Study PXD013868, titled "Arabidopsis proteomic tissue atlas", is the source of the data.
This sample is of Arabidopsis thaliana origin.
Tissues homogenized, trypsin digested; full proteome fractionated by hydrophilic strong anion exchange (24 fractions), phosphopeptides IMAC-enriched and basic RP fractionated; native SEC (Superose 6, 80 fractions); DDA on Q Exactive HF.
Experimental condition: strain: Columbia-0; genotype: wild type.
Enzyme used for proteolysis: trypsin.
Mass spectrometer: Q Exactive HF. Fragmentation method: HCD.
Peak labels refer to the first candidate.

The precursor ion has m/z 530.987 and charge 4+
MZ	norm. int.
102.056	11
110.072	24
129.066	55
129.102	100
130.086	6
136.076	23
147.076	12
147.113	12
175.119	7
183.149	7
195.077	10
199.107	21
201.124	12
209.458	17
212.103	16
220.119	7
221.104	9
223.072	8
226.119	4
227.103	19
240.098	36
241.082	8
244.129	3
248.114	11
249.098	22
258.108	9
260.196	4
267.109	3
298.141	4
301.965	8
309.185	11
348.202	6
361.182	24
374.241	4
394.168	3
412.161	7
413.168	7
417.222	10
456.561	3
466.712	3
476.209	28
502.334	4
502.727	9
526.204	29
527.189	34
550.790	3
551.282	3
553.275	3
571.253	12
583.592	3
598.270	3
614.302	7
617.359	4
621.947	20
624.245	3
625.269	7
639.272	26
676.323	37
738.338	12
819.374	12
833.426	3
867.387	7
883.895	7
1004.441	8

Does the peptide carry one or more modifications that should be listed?
None.

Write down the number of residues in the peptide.
A total of 18 residues.

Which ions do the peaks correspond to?
147.113 y1
260.196 y2
374.241 y3
502.334 y4
617.359 y5
309.185 y5²⁺
833.426 y7
417.222 y7²⁺
819.374 y14²⁺
883.895 y15²⁺
621.947 y16³⁺
466.712 y16⁴⁺
258.108 b2
129.102 y1-H2O
130.086 y1-NH3
240.098 b2-H2O
241.082 b2-NH3
102.056 a1

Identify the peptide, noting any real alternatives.
EQPEADKMDEDTDDKNLK, secure, 99%